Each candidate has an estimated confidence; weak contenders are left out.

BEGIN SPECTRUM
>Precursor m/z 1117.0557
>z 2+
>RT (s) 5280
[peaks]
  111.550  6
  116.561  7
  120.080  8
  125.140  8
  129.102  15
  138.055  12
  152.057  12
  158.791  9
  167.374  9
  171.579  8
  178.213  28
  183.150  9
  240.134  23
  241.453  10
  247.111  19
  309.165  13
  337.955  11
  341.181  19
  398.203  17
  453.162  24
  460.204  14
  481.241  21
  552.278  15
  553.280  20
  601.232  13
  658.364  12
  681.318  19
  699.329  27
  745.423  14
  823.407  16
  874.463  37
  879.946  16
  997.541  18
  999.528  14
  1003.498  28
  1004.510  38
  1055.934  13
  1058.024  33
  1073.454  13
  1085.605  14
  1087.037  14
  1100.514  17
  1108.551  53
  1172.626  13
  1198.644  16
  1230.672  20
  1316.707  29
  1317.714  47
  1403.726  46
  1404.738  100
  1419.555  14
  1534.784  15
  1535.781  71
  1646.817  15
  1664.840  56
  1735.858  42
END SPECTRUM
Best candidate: [Gln->pyro-Glu]-QKTGTAEMSSILEERILGADT (0.90)
Monoisotopic mass: 2232.0944 Da
Mass error: +1.1 ppm
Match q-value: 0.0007
Protein match: ATP synthase F(1) complex subunit alpha, mitochondrial (ATP5F1A, P25705)
Neutral mass: 2232.097 Da
Order not fixed by the main ion series: Q1-K2, T5-E7, S10-L12, R15-T21
Peaks accounted for:
1108.551 prec-NH3 2+
1403.726 y13
874.463 y8
1316.707 y12
1003.498 y9
699.329 b7
240.134 b2
481.241 b5-H2O
341.181 b3
681.318 b7-H2O
398.203 b4
823.407 y15-H2O 2+
1534.784 y14
552.278 b6-H2O
745.423 y7

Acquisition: Sample organism: Homo sapiens. The sample: extract: HLA-I bound peptides (immunoprecipitation). Measurement was carried out with no protease digestion. Spectra from Orbitrap Fusion Lumos, fragmentation method HCD.